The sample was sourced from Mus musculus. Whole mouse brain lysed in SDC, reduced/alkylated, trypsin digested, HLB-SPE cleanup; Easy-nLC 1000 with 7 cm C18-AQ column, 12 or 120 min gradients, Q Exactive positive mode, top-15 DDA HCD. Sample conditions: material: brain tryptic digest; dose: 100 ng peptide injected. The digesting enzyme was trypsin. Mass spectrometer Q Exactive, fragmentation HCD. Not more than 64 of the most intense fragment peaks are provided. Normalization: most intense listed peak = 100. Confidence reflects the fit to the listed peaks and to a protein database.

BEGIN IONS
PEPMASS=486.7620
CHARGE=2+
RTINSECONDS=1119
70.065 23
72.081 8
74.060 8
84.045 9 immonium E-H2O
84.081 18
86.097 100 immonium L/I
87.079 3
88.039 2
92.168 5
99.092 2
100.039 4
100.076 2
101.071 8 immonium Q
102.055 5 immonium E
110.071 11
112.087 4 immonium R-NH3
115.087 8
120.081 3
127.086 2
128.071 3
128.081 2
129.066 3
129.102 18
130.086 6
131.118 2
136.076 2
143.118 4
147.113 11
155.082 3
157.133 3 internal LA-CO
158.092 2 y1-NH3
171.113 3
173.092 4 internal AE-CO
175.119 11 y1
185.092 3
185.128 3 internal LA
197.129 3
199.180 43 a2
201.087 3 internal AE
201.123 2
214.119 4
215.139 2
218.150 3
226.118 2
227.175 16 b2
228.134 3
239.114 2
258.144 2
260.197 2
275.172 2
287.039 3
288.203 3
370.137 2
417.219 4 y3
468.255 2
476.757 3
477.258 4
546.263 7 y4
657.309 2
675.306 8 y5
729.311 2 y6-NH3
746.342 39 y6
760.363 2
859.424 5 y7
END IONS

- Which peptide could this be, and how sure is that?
  LLAEENQR [0.99]

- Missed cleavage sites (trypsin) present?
  Missed cleavages: none.

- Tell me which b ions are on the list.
  b2.

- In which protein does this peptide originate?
  Plectin (Plec, Q9QXS1), residues 2731 to 2738.